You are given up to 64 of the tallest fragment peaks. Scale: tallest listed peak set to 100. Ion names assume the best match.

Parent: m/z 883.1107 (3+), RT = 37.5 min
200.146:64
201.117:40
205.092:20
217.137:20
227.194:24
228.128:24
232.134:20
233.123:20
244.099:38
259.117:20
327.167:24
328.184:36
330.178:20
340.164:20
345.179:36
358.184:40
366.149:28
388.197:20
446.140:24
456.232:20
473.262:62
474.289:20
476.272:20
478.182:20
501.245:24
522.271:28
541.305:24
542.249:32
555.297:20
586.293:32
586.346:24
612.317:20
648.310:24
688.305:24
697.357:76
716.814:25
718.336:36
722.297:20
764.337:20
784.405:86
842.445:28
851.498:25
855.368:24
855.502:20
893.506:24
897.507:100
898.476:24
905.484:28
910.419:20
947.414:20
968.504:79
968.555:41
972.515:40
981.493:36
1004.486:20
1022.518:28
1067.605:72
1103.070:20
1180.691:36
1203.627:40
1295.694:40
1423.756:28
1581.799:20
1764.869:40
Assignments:
200.15 a(2)
228.13 b(2)
232.13 y(2)
328.18 int. DIV
358.18 b(3)-NH3
476.27 y(10)-NH3++
688.31 b(6)-NH3
697.36 y(7)
784.41 y(8)
897.51 y(9)
898.48 y(18)++
968.50 y(10)
1004.49 b(9)-H2O
1022.52 b(9)
1067.61 y(11)
1180.69 y(12)
1295.69 y(13)
1423.76 y(14)
Proposed peptides:
- QVFTTQM[+15.9949]GLSDQDIVALSGGHTLGR, very high, 99%
PTMs: oxidation on M7; Chemical formula: C112H183N33O39S; Error: +1.2 ppm; Intensity explained: 40%; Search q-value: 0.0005; Protein match: L-ascorbate peroxidase (COLO4_18382, A0A1R3J9C5); Precursor neutral mass: 2646.310 Da; Order taken from the database: Q1-V2, F3-M7, G8-L9, S10-D11, G19-L23, G24-R25

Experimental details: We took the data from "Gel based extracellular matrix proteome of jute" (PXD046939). Organism of origin: Corchorus olitorius. Experimental condition: strain: O-4; material: seedling. Digestion: trypsin. The instrument was TripleTOF 6600.